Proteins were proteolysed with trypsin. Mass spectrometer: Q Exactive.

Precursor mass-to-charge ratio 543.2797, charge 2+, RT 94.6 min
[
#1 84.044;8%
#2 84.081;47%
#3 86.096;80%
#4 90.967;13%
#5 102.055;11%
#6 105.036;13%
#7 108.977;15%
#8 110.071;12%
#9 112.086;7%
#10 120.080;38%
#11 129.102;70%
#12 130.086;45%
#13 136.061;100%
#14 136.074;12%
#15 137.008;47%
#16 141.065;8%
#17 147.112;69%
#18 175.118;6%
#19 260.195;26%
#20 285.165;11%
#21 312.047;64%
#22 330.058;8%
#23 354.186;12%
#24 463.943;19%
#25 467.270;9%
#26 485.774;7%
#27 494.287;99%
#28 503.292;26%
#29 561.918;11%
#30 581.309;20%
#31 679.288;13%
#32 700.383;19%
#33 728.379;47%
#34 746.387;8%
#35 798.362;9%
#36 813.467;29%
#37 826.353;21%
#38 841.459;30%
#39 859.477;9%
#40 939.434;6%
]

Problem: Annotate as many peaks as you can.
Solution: imm Q-NH3 = 84.044; imm K-NH3 = 84.081; imm L/I = 86.096; imm R-NH3 = 112.086; imm F = 120.080; y(1)-H2O+ = 129.102; y(1)-NH3+ = 130.086; y(1)+ = 147.112; y(2)+ = 260.195; b(2)+ = 285.165; b(3)-H3PO4+ = 354.186; b(4)-H3PO4+ = 467.270; parent-H3PO4++ = 494.287; b(6)-H3PO4+ = 581.309; b(6)+ = 679.288; b(7)-H3PO4+ = 728.379; a(7)+ = 798.362; b(7)+ = 826.353; b(8)-H3PO4+ = 841.459; b(8)+ = 939.434

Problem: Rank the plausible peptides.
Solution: RQS[+79.9663]LGGFLK, 0.99

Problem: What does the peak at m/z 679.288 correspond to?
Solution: m/z 679.288 represents b(6)+, namely the first 6 residues (RQSLGG), charge 1+.

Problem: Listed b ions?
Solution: b2, b6, b7 and b8.

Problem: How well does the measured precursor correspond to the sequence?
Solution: Calculated m/z 543.2788 implies an error of +1.7 ppm.